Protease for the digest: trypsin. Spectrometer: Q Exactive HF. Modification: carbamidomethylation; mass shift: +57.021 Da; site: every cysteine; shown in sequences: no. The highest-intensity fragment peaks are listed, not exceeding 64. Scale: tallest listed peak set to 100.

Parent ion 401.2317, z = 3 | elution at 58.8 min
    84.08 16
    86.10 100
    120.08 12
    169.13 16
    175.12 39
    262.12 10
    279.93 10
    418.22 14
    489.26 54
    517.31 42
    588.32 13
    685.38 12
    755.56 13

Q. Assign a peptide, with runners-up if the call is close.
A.
  KFQLPVAGWR (prob. 99%)

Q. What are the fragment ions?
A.
imm. K-NH3: 84.08
imm. L/I: 86.10
imm. F: 120.08
y1: 175.12
y3: 418.22
y4: 489.26
b4: 517.31
y5: 588.32
y6: 685.38

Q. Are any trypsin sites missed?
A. n = 1; after K1.

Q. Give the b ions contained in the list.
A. b4.

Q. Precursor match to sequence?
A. The deviation from the calculated m/z of 401.2329 is -2.9 ppm.